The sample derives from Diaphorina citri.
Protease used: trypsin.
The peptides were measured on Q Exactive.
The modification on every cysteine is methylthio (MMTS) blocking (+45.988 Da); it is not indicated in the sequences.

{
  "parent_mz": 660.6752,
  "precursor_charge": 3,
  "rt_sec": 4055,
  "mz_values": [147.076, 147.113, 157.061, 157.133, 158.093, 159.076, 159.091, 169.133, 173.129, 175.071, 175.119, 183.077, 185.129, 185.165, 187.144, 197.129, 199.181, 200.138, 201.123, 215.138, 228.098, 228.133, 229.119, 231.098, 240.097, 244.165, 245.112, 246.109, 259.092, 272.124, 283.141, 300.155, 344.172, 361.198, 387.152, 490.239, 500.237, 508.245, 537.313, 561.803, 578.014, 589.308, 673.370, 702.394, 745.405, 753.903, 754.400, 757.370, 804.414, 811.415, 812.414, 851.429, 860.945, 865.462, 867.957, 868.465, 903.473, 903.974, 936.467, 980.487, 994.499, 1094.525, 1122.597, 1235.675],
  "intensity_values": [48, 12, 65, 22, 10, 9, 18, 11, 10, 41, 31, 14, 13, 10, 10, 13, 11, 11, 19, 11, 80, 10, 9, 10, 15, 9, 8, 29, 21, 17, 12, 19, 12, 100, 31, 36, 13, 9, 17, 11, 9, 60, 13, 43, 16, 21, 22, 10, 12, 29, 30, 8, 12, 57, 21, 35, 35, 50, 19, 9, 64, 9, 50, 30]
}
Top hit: SSALDE[+14.0157]QLKEYIVEWR
Assignment confidence: good
Not ruled out: none found
Mods: methylation on E6
Elemental formula: C89H138N22O29
Monoisotopic mass: 1979.0000 Da
Error: +1.9 ppm
Cleavages seen: 13 of 15
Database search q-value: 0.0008
From protein: Troponin T isoform X4 (LOC103514096, A0A3Q0J8A6)
Neutral mass: 1979.004 Da
Order not shown by the fragments: E6-Q7
Assigned peaks:
  175.119 y1+
  361.198 y2+
  490.239 y3+
  589.308 y4+
  702.394 y5+
  865.462 y6+
  994.499 y7+
  1122.597 y8+
  561.803 y8++
  1235.675 y9+
  753.903 y11++
  811.415 y12++
  867.957 y13++
  903.473 y14++
  175.071 b2+
  246.109 b3+
  158.093 y1-NH3+
  344.172 y2-NH3+
  673.370 y10-H2O++
  157.061 b2-H2O+
  228.098 b3-H2O+
  147.076 a2+
  157.133 internal AL-CO
  159.076 internal SA
  185.129 internal AL
  201.123 internal LD-CO
  229.119 internal LD
  231.098 internal DE[+14.0157]-CO
  259.092 internal DE[+14.0157]
  272.124 internal E[+14.0157]Q
  300.155 internal ALD
  387.152 internal DE[+14.0157]Q
  500.237 internal LDE[+14.0157]Q
  159.091 imm. W
  754.400 y11++ isotope
  868.465 y13++ isotope
  903.974 y14++ isotope